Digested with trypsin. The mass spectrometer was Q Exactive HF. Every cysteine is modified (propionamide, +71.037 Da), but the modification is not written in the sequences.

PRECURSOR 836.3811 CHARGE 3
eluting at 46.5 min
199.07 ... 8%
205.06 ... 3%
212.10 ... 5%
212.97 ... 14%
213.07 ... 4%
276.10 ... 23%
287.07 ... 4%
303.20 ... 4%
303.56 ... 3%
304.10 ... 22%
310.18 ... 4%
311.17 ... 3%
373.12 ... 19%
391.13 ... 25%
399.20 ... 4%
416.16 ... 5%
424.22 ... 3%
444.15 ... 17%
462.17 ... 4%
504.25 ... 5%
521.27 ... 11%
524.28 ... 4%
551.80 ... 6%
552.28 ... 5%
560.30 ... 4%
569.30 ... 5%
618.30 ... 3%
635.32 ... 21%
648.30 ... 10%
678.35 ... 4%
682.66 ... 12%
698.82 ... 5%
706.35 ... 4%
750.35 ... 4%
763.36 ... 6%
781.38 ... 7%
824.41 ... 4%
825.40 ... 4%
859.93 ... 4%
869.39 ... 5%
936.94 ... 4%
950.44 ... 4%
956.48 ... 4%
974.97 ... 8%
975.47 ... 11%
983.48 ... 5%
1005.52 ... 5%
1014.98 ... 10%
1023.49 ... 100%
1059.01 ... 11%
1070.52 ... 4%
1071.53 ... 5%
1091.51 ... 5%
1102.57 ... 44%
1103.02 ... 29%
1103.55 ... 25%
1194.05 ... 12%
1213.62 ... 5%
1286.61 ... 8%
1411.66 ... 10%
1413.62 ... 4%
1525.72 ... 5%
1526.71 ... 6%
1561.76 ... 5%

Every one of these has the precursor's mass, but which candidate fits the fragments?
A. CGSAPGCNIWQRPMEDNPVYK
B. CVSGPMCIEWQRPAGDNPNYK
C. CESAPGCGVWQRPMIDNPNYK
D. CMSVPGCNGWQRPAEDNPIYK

Pick C, CESAPGCGVWQRPMIDNPNYK.

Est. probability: 0.99
Peak assignments: 1023.49 -> y17(2+) | 391.13 -> b3 | 276.10 -> a2 | 304.10 -> b2 | 635.32 -> y5 | 373.12 -> b3-H2O | 444.15 -> b4-H2O | 975.47 -> y16(2+) 13C | 521.27 -> y4 | 1059.01 -> y18(2+) | 1014.98 -> y17-NH3(2+) | 974.97 -> y16(2+) | 781.38 -> y12(2+) | 1561.76 -> y12 | 212.10 -> int. NP | 504.25 -> y4-NH3 | 1091.51 -> y9 | 462.17 -> b4 | 310.18 -> y2 | 706.35 -> y18(3+) | 750.35 -> y6 | 424.22 -> y3